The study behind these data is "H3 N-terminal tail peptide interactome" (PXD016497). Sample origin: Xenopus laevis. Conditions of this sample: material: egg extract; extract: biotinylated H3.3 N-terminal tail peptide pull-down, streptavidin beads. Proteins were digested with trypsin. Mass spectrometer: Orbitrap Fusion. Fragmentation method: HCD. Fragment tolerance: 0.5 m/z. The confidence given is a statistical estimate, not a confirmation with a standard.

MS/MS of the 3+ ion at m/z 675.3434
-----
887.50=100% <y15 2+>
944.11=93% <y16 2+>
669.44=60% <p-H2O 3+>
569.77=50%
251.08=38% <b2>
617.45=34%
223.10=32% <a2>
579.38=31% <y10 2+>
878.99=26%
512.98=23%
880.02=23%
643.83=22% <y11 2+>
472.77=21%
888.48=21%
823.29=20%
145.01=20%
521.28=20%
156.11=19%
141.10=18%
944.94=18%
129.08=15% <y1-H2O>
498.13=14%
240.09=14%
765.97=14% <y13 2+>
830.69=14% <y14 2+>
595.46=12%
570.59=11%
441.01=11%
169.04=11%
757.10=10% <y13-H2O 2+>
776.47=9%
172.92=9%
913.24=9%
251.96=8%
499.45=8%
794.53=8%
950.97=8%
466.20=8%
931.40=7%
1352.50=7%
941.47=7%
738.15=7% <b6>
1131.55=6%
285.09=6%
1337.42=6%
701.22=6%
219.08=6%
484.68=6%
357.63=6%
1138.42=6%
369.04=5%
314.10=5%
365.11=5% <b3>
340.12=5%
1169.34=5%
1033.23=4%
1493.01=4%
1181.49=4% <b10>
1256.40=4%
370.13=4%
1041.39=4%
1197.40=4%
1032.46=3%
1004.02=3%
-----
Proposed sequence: HLNEEDEARSAIRENIK
ID confidence: very strong, 99%
Molecular formula: C83H138N28O31; Calculated mass: 2023.0083 Da; Precursor mass error: +0.0 ppm; Bonds covered: 7 of 16; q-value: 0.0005; Organism: Xenopus laevis; Observed mass: 2023.008 Da